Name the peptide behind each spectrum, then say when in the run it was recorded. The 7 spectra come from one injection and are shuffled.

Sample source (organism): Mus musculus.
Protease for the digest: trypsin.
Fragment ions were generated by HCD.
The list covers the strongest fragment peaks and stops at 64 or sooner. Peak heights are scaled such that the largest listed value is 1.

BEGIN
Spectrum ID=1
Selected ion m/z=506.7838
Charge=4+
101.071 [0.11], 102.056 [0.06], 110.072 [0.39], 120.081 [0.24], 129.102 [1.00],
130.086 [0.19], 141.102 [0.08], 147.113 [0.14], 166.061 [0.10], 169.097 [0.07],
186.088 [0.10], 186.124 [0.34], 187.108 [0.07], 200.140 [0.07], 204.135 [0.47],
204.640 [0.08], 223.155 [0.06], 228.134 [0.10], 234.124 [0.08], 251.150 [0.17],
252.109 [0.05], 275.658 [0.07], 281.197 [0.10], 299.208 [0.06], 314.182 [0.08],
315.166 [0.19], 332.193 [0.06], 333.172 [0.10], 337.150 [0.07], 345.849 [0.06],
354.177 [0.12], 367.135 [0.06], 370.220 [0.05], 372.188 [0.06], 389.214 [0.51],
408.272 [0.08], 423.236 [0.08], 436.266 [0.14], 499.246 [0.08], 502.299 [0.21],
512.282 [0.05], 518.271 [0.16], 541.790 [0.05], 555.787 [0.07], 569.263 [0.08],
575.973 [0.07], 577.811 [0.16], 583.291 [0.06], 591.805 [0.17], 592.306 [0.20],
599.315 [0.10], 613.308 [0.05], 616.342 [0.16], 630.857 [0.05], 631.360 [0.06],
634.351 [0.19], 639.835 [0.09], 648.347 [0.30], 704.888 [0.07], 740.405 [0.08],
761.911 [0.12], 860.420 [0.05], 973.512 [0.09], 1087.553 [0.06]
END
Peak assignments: y1 at 147.113, y2 at 204.135, y3 at 332.193, y4 at 389.214, y5 at 502.299, y6 at 616.342, y11++ at 630.857, y15+++ at 575.973, b2 at 186.124, b3 at 299.208, b4 at 436.266, b5++ at 275.658, b6++ at 333.172, b9++ at 518.271, b9+++ at 345.849, b10++ at 591.805, b11++ at 648.347, b12++ at 704.888, b13++ at 761.911, y1-H2O at 129.102, y1-NH3 at 130.086, y2-NH3 at 187.108, y3-H2O at 314.182, y3-NH3 at 315.166, y4-NH3 at 372.188, y6-NH3 at 599.315, b2-NH3 at 169.097, b3-H2O at 281.197, b3-H2O++ at 141.102, b10-NH3++ at 583.291, b11-NH3++ at 639.835, a4 at 408.272, int(GQ) at 186.088, int(IN-CO) at 200.140, int(IH-CO) at 223.155, int(IN) at 228.134, int(IH) at 251.150, int(HN) at 252.109, int(HND) at 367.135, Q immonium at 101.071, H immonium at 110.072, F immonium at 120.081, b10++ M+1 at 592.306, y11++ M+1 at 631.360
Match: GKIHNDVDRFLINLGQGK
Probability: 99%
Other possibilities: none in contention
Recorded at 68.4 min

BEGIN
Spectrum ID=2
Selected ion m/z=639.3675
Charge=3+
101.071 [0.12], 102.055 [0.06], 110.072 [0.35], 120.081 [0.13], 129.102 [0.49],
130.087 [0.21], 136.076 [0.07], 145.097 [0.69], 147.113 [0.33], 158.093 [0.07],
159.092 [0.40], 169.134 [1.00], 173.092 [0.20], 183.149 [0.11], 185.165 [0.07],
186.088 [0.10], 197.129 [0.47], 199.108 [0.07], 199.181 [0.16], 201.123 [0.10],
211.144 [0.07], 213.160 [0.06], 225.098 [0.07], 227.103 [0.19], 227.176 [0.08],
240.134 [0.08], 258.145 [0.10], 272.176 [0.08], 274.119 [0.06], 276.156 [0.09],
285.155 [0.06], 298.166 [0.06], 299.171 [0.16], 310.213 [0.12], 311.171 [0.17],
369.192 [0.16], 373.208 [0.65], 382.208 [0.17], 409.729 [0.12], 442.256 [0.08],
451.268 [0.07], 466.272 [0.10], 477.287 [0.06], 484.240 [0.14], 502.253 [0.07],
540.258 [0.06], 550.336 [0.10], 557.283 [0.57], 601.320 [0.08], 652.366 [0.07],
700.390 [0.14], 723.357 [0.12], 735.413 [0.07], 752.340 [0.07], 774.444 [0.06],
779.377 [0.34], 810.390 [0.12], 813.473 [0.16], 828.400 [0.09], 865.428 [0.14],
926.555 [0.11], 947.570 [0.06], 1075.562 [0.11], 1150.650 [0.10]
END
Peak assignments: y1 at 147.113, y2 at 276.156, y3 at 373.208, y4 at 502.253, y5 at 601.320, y6 at 700.390, y7 at 813.473, y8 at 926.555, y10 at 1150.650, y14++ at 774.444, b2 at 173.092, y1-H2O at 129.102, y1-NH3 at 130.087, y2-H2O at 258.145, y4-H2O at 484.240, a2 at 145.097, int(VNA) at 285.155, int(NAL) at 299.171, int(PVN) at 311.171, int(APVN) at 382.208, int(SHLL) at 451.268, E immonium at 102.055, H immonium at 110.072
Match: TAPVNALVSHLLVVEPEK
Probability: 99%
Other possibilities: none in contention
Recorded at 93.7 min

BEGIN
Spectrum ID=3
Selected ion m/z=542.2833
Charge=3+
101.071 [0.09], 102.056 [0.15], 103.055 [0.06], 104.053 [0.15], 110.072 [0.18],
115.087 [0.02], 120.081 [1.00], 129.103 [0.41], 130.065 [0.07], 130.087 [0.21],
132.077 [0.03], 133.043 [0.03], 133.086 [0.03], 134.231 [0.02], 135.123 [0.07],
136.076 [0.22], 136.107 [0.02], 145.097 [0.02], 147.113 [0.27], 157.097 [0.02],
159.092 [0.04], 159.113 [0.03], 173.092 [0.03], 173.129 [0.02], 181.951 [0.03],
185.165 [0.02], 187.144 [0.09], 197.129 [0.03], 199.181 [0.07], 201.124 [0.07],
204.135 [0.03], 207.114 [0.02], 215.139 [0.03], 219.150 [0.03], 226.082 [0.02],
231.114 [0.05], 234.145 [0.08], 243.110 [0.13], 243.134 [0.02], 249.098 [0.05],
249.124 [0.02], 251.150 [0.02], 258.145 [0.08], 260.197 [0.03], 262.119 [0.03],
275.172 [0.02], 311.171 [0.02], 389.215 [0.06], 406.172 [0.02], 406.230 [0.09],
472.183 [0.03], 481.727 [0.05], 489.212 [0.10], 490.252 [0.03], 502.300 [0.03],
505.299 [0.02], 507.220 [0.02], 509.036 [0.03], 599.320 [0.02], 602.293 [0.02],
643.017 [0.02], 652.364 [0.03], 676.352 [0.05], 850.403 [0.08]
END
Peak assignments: y1 at 147.113, y2 at 275.172, y3 at 389.215, y4 at 502.300, b2 at 243.110, b3 at 406.172, b4 at 507.220, y1-H2O at 129.103, y1-NH3 at 130.087, y2-NH3 at 258.145, y5-NH3 at 599.320, b2-NH3 at 226.082, b4-H2O at 489.212, b5-H2O at 602.293, int(TL-CO) at 187.144, int(TL-H2O) at 197.129, int(TL) at 215.139, int(IE) at 243.134, int(FN) at 262.119, Q immonium at 101.071, E immonium at 102.056, F immonium at 120.081, Y immonium at 136.076
Match: NQYTLIEFNLNQK
Probability: 99%
Other possibilities: none in contention
Recorded at 76.8 min

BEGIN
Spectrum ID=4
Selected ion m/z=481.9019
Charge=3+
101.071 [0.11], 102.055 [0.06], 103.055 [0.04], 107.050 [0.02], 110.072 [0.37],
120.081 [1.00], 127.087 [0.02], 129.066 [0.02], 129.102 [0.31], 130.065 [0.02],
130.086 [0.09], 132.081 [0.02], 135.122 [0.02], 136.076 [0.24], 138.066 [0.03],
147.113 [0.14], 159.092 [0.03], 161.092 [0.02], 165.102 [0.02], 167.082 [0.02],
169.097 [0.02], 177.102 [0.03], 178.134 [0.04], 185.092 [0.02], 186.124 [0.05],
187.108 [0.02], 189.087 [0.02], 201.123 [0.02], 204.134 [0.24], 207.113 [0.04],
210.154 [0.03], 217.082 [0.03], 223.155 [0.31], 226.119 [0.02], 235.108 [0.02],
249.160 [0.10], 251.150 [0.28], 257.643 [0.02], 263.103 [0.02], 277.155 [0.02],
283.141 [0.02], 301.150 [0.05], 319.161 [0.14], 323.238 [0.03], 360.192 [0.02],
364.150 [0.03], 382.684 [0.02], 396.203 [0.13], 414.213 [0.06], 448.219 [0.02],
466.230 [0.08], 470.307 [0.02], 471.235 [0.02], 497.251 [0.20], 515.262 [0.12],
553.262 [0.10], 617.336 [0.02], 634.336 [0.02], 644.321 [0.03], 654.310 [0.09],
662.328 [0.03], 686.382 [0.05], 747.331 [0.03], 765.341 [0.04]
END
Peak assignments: y1 at 147.113, y2 at 204.134, y3 at 319.161, y4 at 466.230, y5 at 553.262, y6 at 654.310, b2 at 251.150, b3 at 414.213, b4 at 515.262, b5 at 662.328, y1-H2O at 129.102, y1-NH3 at 130.086, y2-H2O at 186.124, y2-NH3 at 187.108, y3-H2O at 301.150, y4-H2O at 448.219, y7-NH3 at 765.341, y7-H2O++ at 382.684, b3-H2O at 396.203, b4-H2O at 497.251, b5-H2O at 644.321, a2 at 223.155, a5 at 634.336, int(TS-CO) at 161.092, int(TS) at 189.087, int(SF-CO) at 207.113, int(SF) at 235.108, int(IY-CO) at 249.160, int(FD) at 263.103, int(IY) at 277.155, Q immonium at 101.071, H immonium at 110.072, F immonium at 120.081, Y immonium at 136.076
Match: HIYTFQTSFDGK
Probability: 99%
Other possibilities: none in contention
Recorded at 41.7 min

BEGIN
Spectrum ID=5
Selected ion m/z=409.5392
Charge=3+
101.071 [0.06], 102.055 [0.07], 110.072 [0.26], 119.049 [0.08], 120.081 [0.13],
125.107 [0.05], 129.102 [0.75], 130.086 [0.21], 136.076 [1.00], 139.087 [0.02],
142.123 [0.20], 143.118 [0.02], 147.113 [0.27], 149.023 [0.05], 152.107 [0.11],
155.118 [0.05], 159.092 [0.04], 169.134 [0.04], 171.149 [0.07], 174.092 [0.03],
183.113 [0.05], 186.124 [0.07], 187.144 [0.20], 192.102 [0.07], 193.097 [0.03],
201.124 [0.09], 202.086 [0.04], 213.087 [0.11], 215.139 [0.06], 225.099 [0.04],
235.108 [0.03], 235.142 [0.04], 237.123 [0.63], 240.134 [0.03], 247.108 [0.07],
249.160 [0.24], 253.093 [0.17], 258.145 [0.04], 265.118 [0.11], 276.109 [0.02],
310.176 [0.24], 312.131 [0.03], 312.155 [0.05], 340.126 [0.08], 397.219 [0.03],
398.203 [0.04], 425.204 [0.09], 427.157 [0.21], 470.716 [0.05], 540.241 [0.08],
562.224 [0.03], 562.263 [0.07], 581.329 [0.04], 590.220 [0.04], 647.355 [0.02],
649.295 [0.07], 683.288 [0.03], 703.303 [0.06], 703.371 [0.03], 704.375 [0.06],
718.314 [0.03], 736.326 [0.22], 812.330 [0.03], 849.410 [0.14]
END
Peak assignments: y1 at 147.113, y2 at 310.176, y3 at 425.204, y4 at 562.263, y5 at 649.295, y6 at 736.326, y7 at 849.410, b2 at 215.139, y1-H2O at 129.102, y1-NH3 at 130.086, y6-H2O at 718.314, a2 at 187.144, int(SSH) at 312.131, int(SHD) at 340.126, int(SSHD) at 427.157, H immonium at 110.072, Y immonium at 136.076
Match: LTYLSSHDYK
Probability: 99%
Other possibilities: none in contention
Recorded at 20.9 min

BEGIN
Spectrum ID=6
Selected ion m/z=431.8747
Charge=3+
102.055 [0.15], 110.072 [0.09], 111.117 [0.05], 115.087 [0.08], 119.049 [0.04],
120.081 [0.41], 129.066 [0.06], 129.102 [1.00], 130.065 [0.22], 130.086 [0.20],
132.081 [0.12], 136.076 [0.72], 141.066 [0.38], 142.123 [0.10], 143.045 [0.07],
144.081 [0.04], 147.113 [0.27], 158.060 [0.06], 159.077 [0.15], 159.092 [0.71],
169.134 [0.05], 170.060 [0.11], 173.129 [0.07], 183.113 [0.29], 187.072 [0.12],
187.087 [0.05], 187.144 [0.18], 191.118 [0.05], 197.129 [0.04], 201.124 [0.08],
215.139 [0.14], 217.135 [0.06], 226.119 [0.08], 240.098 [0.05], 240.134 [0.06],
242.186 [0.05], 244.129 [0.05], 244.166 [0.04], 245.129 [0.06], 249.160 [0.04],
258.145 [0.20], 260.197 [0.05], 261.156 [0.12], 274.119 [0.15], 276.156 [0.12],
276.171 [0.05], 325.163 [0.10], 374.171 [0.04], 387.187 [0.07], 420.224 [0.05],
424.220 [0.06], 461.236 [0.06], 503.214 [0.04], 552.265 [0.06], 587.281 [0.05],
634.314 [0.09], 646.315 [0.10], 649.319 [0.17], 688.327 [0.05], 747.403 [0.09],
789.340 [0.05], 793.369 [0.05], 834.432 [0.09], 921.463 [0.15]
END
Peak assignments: y1 at 147.113, y2 at 276.156, y5 at 634.314, y6 at 747.403, y7 at 834.432, y8 at 921.463, y8++ at 461.236, b2 at 187.072, y1-H2O at 129.102, y1-NH3 at 130.086, y2-H2O at 258.145, y3-H2O++ at 187.087, a2 at 159.077, E immonium at 102.055, W immonium at 159.092
Match: ADWSSLSRDEK
Probability: 99%
Other possibilities: none in contention
Recorded at 19.2 min

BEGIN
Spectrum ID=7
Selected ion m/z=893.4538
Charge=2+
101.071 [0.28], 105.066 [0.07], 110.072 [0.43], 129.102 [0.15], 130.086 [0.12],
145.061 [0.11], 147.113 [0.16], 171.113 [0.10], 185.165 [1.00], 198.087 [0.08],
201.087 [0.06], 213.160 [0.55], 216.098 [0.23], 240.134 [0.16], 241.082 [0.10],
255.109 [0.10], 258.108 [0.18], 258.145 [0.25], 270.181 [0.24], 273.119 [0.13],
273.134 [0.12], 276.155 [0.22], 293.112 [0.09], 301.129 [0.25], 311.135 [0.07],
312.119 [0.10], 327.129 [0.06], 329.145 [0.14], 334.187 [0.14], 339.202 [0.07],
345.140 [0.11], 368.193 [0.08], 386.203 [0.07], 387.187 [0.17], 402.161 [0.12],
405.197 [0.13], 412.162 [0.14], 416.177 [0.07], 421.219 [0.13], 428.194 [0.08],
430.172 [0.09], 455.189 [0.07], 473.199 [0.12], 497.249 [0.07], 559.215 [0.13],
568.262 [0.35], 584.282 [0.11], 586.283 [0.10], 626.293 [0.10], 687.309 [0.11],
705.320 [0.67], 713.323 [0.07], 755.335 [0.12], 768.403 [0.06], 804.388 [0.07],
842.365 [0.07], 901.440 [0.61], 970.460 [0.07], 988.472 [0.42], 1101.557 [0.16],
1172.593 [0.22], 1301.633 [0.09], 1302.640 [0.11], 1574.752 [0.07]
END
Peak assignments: y1 at 147.113, y2 at 276.155, y3 at 405.197, y4 at 568.262, y5 at 705.320, y6 at 804.388, y7 at 901.440, y8 at 988.472, y9 at 1101.557, y10 at 1172.593, y11 at 1301.633, b2 at 213.160, b3 at 270.181, y1-H2O at 129.102, y1-NH3 at 130.086, y2-H2O at 258.145, y3-H2O at 387.187, y5-H2O at 687.309, y8-H2O at 970.460, b4-H2O at 339.202, a2 at 185.165, int(GS) at 145.061, int(LG) at 171.113, int(SQ-H2O) at 198.087, int(EA) at 201.087, int(SQ) at 216.098, int(GSQ-H2O) at 255.109, int(QE) at 258.108, int(GSQ) at 273.119, int(HY-CO) at 273.134, int(YE) at 293.112, int(HY) at 301.129, int(QEA-H2O) at 311.135, int(SQE-H2O) at 327.129, int(QEA) at 329.145, int(PVH) at 334.187, int(SQE) at 345.140, int(LGSQ) at 386.203, int(GSQE) at 402.161, int(HYE-H2O) at 412.162, int(SQEA) at 416.177, int(SPVH) at 421.219, int(HYE) at 430.172, int(PVHY) at 497.249, int(HYEE) at 559.215, int(PVHYE) at 626.293, int(PVHYEE) at 755.335, Q immonium at 101.071, H immonium at 110.072, y11 M+1 at 1302.640
Match: VLGSQEALSPVHYEEK
Probability: 99%
Other possibilities: none in contention
Recorded at 37.3 min